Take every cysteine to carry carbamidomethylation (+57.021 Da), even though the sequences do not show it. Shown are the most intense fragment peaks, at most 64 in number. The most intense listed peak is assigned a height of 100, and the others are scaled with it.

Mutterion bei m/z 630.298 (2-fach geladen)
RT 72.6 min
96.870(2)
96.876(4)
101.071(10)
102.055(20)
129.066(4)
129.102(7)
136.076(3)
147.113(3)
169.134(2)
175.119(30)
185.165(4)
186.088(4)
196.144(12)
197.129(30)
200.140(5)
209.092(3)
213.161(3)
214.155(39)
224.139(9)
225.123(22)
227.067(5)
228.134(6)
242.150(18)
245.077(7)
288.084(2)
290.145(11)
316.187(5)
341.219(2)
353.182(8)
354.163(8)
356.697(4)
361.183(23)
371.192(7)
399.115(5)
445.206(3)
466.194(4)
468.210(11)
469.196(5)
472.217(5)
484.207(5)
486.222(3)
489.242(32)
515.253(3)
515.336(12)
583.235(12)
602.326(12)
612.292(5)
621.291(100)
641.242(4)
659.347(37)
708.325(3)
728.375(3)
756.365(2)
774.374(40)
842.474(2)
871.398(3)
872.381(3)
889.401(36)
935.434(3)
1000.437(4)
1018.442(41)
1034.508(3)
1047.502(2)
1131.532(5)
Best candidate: QLEDN[+0.9840]GIQADR
Reliability: confident
PTMs: deamidation on N5; Elemental formula: C50H82N16O22; Explained intensity: 79%; Cleavages seen: 10 of 10; Observed mass: 1258.581 Da; Residues the ladder does not order: none
Labelled peaks:
y(1) 175.12
y(2) 290.15
y(3) 361.18
y(4) 489.24
y(5) 602.33
y(6) 659.35
y(7) 774.37
y(8) 889.40
y(8)^2 445.21
y(9) 1018.44
y(10) 1131.53
b(2) 242.15
b(3) 371.19
b(4) 486.22
y(4)-NH3 472.22
y(7)-H2O 756.37
y(8)-H2O 871.40
y(8)-NH3 872.38
y(9)-H2O 1000.44
b(2)-H2O 224.14
b(2)-NH3 225.12
b(3)-H2O 353.18
b(3)-NH3 354.16
b(4)-H2O 468.21
b(4)-NH3 469.20
b(5)-H2O 583.24
b(6)-NH3 641.24
a(1) 101.07
a(2) 214.16
precursor-H2O^2 621.29
internal-ED-H2O 227.07
internal-ED 245.08
internal-DN[+0.9840]G 288.08
imm E 102.06

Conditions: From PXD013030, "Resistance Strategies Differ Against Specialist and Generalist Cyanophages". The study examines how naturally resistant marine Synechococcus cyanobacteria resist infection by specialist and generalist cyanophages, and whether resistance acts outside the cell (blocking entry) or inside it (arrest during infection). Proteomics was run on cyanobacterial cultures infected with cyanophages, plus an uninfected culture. Experimental condition: organism: Synechococcus; treatment: cyanophage infection. Proteins were cut into peptides with trypsin. Acquisition details: instrument Q Exactive, fragmentation HCD.